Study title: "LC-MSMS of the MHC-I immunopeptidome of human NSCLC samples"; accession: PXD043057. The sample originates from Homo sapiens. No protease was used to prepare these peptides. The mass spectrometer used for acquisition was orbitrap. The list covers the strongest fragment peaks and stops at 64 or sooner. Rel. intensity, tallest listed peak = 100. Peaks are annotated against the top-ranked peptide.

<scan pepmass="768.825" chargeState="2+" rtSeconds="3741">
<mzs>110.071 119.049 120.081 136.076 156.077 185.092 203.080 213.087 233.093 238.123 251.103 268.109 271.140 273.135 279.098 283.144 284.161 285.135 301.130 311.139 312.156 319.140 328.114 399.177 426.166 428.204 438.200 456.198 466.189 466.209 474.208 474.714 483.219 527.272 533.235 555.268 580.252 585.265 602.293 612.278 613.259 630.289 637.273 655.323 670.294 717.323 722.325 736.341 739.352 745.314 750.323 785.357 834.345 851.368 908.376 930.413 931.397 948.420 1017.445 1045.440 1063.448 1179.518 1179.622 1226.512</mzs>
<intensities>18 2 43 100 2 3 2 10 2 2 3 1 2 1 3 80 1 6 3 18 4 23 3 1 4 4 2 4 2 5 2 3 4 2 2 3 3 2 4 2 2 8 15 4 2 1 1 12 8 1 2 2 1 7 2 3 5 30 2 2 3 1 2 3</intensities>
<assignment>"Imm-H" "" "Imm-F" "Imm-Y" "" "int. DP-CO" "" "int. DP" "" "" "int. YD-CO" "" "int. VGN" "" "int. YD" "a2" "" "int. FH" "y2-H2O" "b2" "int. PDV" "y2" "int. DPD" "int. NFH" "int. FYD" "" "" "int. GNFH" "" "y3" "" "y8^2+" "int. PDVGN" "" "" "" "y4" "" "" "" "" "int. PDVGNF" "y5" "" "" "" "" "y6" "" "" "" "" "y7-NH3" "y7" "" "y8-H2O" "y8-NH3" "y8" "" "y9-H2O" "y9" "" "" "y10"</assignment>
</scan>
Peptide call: YFYDPDVGNFHY
Estimated probability: 0.99
Molecular formula: C75H89N15O21
Explained intensity: 86%
Bond coverage: 9 of 11
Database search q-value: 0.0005
Source protein: Histone deacetylase 3 (HDAC3, O15379)
Measured neutral mass: 1535.635 Da